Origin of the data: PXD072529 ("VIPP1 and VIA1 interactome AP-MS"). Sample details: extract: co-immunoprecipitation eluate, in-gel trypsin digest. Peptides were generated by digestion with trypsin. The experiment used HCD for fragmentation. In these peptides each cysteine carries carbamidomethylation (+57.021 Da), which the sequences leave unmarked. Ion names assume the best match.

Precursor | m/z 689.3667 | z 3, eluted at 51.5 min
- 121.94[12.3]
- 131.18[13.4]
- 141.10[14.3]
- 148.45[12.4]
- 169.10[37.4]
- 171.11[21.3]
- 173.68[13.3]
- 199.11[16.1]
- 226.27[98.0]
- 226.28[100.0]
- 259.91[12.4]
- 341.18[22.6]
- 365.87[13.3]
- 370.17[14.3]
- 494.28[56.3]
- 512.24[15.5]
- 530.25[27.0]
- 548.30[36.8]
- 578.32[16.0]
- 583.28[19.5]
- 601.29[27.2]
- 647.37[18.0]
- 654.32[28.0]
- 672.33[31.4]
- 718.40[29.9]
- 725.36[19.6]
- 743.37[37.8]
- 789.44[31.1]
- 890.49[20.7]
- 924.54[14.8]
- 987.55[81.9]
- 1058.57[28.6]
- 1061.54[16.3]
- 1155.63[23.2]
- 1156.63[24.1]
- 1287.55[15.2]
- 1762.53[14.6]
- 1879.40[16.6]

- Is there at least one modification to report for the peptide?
  Nope.

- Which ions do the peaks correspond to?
  y11 = 987.55, y11²⁺ = 494.28, b10 = 743.37, AP internal = 169.10, y6 = 548.30, b9 = 672.33, y9 = 789.44, y8 = 718.40, y12 = 1058.57, b9-H2O = 654.32, b8 = 601.29, b7 = 530.25, y13 13C = 1156.63, y13 = 1155.63, APTA internal = 341.18, AV internal = 171.11, y10 = 890.49, b10-H2O = 725.36, b8-H2O = 583.28, y7 = 647.37, b14-H2O = 1061.54, PT internal = 199.11, y13²⁺ = 578.32, b7-H2O = 512.24, b5-H2O = 370.17, AP-CO internal = 141.10

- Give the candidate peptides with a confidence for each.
  AATGSAAAAAPAPAPTAAVGAATTK - very high